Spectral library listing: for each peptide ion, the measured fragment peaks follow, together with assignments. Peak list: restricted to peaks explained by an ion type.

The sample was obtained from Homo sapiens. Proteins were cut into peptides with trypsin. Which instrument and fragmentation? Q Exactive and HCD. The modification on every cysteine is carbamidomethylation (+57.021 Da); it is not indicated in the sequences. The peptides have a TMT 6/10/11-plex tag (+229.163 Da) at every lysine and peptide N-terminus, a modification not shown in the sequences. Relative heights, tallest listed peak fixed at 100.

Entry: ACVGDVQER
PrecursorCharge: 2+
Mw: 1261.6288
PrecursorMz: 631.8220
peaks:
- [732.355, 100, "b(5)"]
- [531.289, 76, "y(4)"]
- [175.119, 45, "y(1)"]
- [230.170, 42, "whole tag"]
- [461.238, 27, "b(2)"]
- [301.207, 22, "b(1)"]
- [831.424, 20, "b(6)"]
- [962.436, 17, "y(8)"]
- [158.092, 15, "y(1)-NH3"]
- [273.212, 14, "a(1)"]
- [959.484, 14, "b(7)"]
- [703.336, 10, "y(6)"]
- [617.330, 10, "b(4)"]
- [560.307, 9, "b(3)"]
- [433.244, 8, "a(2)"]
- [803.425, 7, "a(6)"]
- [802.405, 7, "y(7)"]
- [415.193, 7, "y(3)-NH3"]
- [532.313, 7, "a(3)"]
- [287.135, 6, "y(2)-NH3"]
- [432.155, 6, "CVGD internal"]
- [623.310, 5, "p-NH3^2"]
- [432.220, 5, "y(3)"]
- [232.111, 4, "CV-CO internal"]
- [228.134, 2, "VQ internal"]
- [260.106, 2, "CV internal"]
- [133.043, 2, "immonium C(cam)"]
- [646.315, 2, "y(5)"]
- [304.161, 2, "y(2)"]
- [945.414, 2, "y(8)-NH3"]
Posterior probability: 99%

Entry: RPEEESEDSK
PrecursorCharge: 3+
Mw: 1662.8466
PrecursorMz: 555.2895
peaks:
- [230.170, 100, "whole tag"]
- [463.307, 67, "y(2)"]
- [376.275, 33, "y(1)"]
- [578.334, 32, "y(3)"]
- [601.781, 31, "b(8)^2 iso1"]
- [601.280, 24, "b(8)^2"]
- [724.381, 21, "b(4)-NH3"]
- [595.337, 18, "b(3)-NH3"]
- [386.271, 17, "b(1)"]
- [644.796, 10, "b(9)^2"]
- [306.686, 9, "b(3)^2"]
- [794.412, 8, "y(5)"]
- [707.376, 7, "y(4)"]
- [371.208, 7, "b(4)^2"]
- [479.243, 6, "b(6)^2"]
- [544.264, 6, "b(7)^2 iso1"]
- [435.728, 5, "b(5)^2"]
- [543.767, 5, "b(7)^2"]
Posterior probability: 99%

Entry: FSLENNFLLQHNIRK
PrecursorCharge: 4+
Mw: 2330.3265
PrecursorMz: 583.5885
peaks:
- [569.356, 100, "y(7)^2"]
- [625.898, 56, "y(8)^2"]
- [464.270, 55, "b(2)"]
- [706.397, 54, "b(4)"]
- [577.355, 53, "b(3)"]
- [120.081, 51, "immonium F"]
- [512.815, 41, "y(6)^2"]
- [820.442, 38, "b(5)"]
- [230.170, 37, "whole tag"]
- [448.785, 34, "y(5)^2"]
- [934.484, 30, "b(6)"]
- [377.238, 22, "b(1)"]
- [699.432, 21, "y(9)^2"]
- [549.360, 19, "a(3)"]
- [376.276, 13, "y(1)"]
- [917.459, 12, "b(6)-NH3"]
- [440.272, 12, "y(5)-NH3^2"]
- [678.399, 12, "a(4)"]
- [559.344, 12, "b(3)-H2O"]
- [436.276, 11, "a(2)"]
- [504.301, 10, "y(6)-NH3^2"]
- [742.478, 9, "y(4)-NH3"]
- [515.352, 9, "y(2)-NH3"]
- [628.434, 8, "y(3)-NH3"]
- [906.489, 8, "a(6)"]
- [229.093, 7, "NN internal"]
- [756.957, 7, "y(10)^2 iso1"]
- [349.244, 6, "a(1)"]
- [879.541, 6, "y(5)-NH3"]
- [896.563, 6, "y(5)"]
- [560.842, 6, "y(7)-NH3^2"]
- [446.260, 6, "b(2)-H2O"]
- [756.451, 5, "y(10)^2"]
- [747.939, 5, "y(10)-NH3^2"]
- [252.109, 5, "HN internal"]
- [379.210, 4, "LQH internal"]
- [792.447, 3, "a(5)"]
- [759.502, 3, "y(4)"]
- [380.254, 3, "y(4)^2"]
- [813.475, 2, "y(11)^2"]
- [617.386, 2, "y(8)-NH3^2"]
Posterior probability: 99%

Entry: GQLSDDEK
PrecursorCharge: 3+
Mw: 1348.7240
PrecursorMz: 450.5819
peaks:
- [415.250, 100, "b(2)"]
- [376.275, 56, "y(1)"]
- [230.170, 54, "whole tag"]
- [287.191, 32, "b(1)"]
- [528.335, 28, "b(3)"]
- [387.255, 27, "a(2)"]
- [505.319, 25, "y(2)"]
- [500.339, 17, "a(3)"]
- [620.345, 14, "y(3)"]
- [735.373, 14, "y(4)"]
- [487.306, 9, "y(2)-H2O"]
- [203.066, 5, "SD internal"]
- [615.367, 5, "b(4)"]
- [185.055, 4, "SD-H2O internal"]
- [597.352, 4, "b(4)-H2O"]
- [730.394, 4, "b(5)"]
- [511.306, 4, "b(3)-NH3"]
- [244.157, 3, "y(2)-H2O^2"]
- [359.250, 3, "y(1)-NH3"]
- [175.071, 3, "SD-CO internal"]
- [231.061, 2, "DD internal"]
Posterior probability: 99%

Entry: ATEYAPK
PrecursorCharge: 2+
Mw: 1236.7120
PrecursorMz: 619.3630
peaks:
- [230.170, 100, "whole tag"]
- [473.328, 80, "y(2)"]
- [531.297, 34, "b(3)"]
- [694.361, 31, "b(4)"]
- [376.276, 31, "y(1)"]
- [765.397, 29, "b(5)"]
- [273.212, 17, "a(1)"]
- [301.207, 15, "b(1)"]
- [544.366, 15, "y(3)"]
- [707.427, 12, "y(4)"]
- [402.255, 10, "b(2)"]
- [503.302, 10, "a(3)"]
- [610.357, 10, "p-H2O^2"]
- [737.404, 8, "a(5)"]
- [666.366, 8, "a(4)"]
- [937.518, 6, "y(6)"]
- [374.259, 4, "a(2)"]
- [836.473, 4, "y(5)"]
- [136.076, 3, "immonium Y"]
Posterior probability: 99%